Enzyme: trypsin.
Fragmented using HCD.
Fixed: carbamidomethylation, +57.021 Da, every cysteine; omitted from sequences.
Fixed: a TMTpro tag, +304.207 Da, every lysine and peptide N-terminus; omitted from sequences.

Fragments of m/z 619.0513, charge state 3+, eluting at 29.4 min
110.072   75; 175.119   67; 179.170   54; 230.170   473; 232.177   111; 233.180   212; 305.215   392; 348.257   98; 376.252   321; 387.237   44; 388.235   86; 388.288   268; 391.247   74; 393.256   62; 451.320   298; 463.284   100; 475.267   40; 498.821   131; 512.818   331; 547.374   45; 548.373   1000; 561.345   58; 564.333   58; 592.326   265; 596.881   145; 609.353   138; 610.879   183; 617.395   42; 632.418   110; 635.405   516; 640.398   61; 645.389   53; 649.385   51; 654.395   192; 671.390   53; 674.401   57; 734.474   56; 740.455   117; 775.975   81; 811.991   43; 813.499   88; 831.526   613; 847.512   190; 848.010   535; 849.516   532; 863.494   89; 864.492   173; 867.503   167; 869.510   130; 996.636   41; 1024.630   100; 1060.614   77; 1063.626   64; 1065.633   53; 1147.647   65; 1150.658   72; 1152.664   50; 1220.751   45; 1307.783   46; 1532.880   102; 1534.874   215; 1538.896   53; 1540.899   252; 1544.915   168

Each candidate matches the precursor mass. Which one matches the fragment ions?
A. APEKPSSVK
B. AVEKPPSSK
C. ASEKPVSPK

Candidate C, ASEKPVSPK.

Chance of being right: 0.90
Identified fragments: 305.215: tag ion | 348.257: a1+ | 376.252: b1+ | 451.320: y1+ | 463.284: b2+ | 512.818: b4++ | 548.373: y2+ | 561.345: b5++ | 564.333: a3+ | 592.326: b3+ | 610.879: b6++ | 617.395: y3-H2O+ | 632.418: y6++ | 635.405: y3+ | 645.389: b7-H2O++ | 649.385: internal-SEK | 654.395: b7++ | 734.474: y4+ | 740.455: y8++ | 831.526: y5+ | 996.636: a4+ | 1024.630: b4+ | 1220.751: b6+ | 1307.783: b7+